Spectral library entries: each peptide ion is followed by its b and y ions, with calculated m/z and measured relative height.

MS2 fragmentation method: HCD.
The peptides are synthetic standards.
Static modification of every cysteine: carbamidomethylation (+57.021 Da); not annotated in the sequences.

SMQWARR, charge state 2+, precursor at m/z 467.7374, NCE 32
```
mz: 175.119 height: 100 ion: y1
mz: 219.080 height: 37 ion: b2
mz: 294.672 height: 9 ion: y4²⁺
mz: 331.220 height: 5 ion: y2
mz: 347.138 height: 29 ion: b3
mz: 358.701 height: 37 ion: y5²⁺
mz: 402.257 height: 14 ion: y3
mz: 424.221 height: 29 ion: y6²⁺
mz: 533.218 height: 8 ion: b4
mz: 588.336 height: 29 ion: y4
mz: 604.255 height: 4 ion: b5
mz: 716.395 height: 18 ion: y5
mz: 760.356 height: 40 ion: b6
```

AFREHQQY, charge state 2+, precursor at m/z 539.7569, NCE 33
```
mz: 182.081 height: 19 ion: y1
mz: 219.113 height: 4 ion: b2
mz: 310.140 height: 9 ion: y2
mz: 321.161 height: 10 ion: b5²⁺
mz: 375.214 height: 13 ion: b3
mz: 385.191 height: 87 ion: b6²⁺
mz: 449.220 height: 64 ion: b7²⁺
mz: 504.257 height: 21 ion: b4
mz: 641.315 height: 100 ion: b5
mz: 769.374 height: 62 ion: b6
mz: 860.401 height: 10 ion: y6
```

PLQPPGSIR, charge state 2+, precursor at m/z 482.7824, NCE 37
```
mz: 175.119 height: 12 ion: y1
mz: 211.144 height: 26 ion: b2
mz: 265.158 height: 10 ion: y5²⁺
mz: 288.203 height: 1 ion: y2
mz: 313.685 height: 9 ion: y6²⁺
mz: 339.203 height: 10 ion: b3
mz: 432.257 height: 6 ion: y4
mz: 529.309 height: 32 ion: y5
mz: 626.362 height: 100 ion: y6
mz: 754.421 height: 23 ion: y7
mz: 867.505 height: 9 ion: y8
```

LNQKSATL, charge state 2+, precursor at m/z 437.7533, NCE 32
```
mz: 132.102 height: 100 ion: y1
mz: 228.134 height: 25 ion: b2
mz: 233.150 height: 34 ion: y2
mz: 356.193 height: 12 ion: b3
mz: 519.314 height: 32 ion: y5
mz: 642.357 height: 11 ion: b6
mz: 647.372 height: 28 ion: y6
mz: 743.405 height: 12 ion: b7
mz: 761.415 height: 35 ion: y7
```

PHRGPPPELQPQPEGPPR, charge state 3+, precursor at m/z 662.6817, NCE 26
```
mz: 235.119 height: 1 ion: b2
mz: 321.677 height: 3 ion: b6²⁺
mz: 326.674 height: 5 ion: y6²⁺
mz: 369.224 height: 1 ion: y3
mz: 370.204 height: 1 ion: b7²⁺
mz: 391.220 height: 2 ion: b3
mz: 426.246 height: 5 ion: y4
mz: 434.725 height: 9 ion: b8²⁺
mz: 439.230 height: 43 ion: y8²⁺
mz: 448.242 height: 1 ion: b4
mz: 491.267 height: 16 ion: b9²⁺
mz: 503.259 height: 2 ion: y9²⁺
mz: 545.294 height: 1 ion: b5
mz: 555.289 height: 100 ion: y5
mz: 603.823 height: 4 ion: b11²⁺
mz: 642.347 height: 1 ion: b6
mz: 652.341 height: 38 ion: y6
mz: 667.852 height: 24 ion: b12²⁺
mz: 780.400 height: 3 ion: y7
mz: 780.900 height: 2 ion: b14²⁺
mz: 809.410 height: 2 ion: b15²⁺
mz: 868.442 height: 7 ion: b8
mz: 876.463 height: 2 ion: y16²⁺
mz: 877.453 height: 73 ion: y8
mz: 981.526 height: 9 ion: b9
mz: 1005.511 height: 3 ion: y9
mz: 1109.585 height: 25 ion: b10
```

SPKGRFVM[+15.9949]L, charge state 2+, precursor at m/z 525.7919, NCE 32
```
mz: 132.102 height: 8 ion: y1
mz: 185.092 height: 37 ion: b2
mz: 263.658 height: 3 ion: b5²⁺
mz: 279.137 height: 27 ion: y2
mz: 313.187 height: 9 ion: b3
mz: 337.193 height: 4 ion: b6²⁺
mz: 370.208 height: 2 ion: b4
mz: 378.206 height: 3 ion: y3
mz: 386.727 height: 28 ion: b7²⁺
mz: 433.749 height: 52 ion: y7²⁺
mz: 460.245 height: 51 ion: b8²⁺
mz: 482.276 height: 90 ion: y8²⁺
mz: 673.378 height: 8 ion: b6
mz: 681.375 height: 4 ion: y5
mz: 738.397 height: 100 ion: y6
mz: 772.446 height: 32 ion: b7
mz: 866.492 height: 77 ion: y7
mz: 919.482 height: 5 ion: b8
mz: 963.544 height: 4 ion: y8
```

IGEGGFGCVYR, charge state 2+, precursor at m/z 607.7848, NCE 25
```
mz: 171.113 height: 38 ion: b2
mz: 175.119 height: 13 ion: y1
mz: 300.155 height: 28 ion: b3
mz: 338.182 height: 22 ion: y2
mz: 357.177 height: 9 ion: b4
mz: 401.189 height: 4 ion: y6²⁺
mz: 414.198 height: 4 ion: b5
mz: 429.700 height: 3 ion: y7²⁺
mz: 437.251 height: 15 ion: y3
mz: 458.211 height: 7 ion: y8²⁺
mz: 522.732 height: 24 ion: y9²⁺
mz: 551.243 height: 35 ion: y10²⁺
mz: 561.267 height: 11 ion: b6
mz: 597.281 height: 16 ion: y4
mz: 618.288 height: 1 ion: b7
mz: 654.303 height: 85 ion: y5
mz: 778.319 height: 2 ion: b8
mz: 801.371 height: 34 ion: y6
mz: 858.393 height: 39 ion: y7
mz: 877.387 height: 4 ion: b9
mz: 915.414 height: 100 ion: y8
mz: 1040.451 height: 3 ion: b10
mz: 1044.457 height: 28 ion: y9
mz: 1101.478 height: 90 ion: y10
```

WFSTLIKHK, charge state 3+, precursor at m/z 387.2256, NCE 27
```
mz: 147.113 height: 51 ion: y1
mz: 263.179 height: 17 ion: y4²⁺
mz: 284.172 height: 96 ion: y2
mz: 319.721 height: 11 ion: y5²⁺
mz: 334.155 height: 5 ion: b2
mz: 370.245 height: 26 ion: y6²⁺
mz: 412.267 height: 57 ion: y3
mz: 413.761 height: 57 ion: y7²⁺
mz: 487.295 height: 100 ion: y8²⁺
mz: 525.351 height: 77 ion: y4
mz: 638.435 height: 35 ion: y5
mz: 739.482 height: 35 ion: y6
mz: 826.515 height: 23 ion: y7
```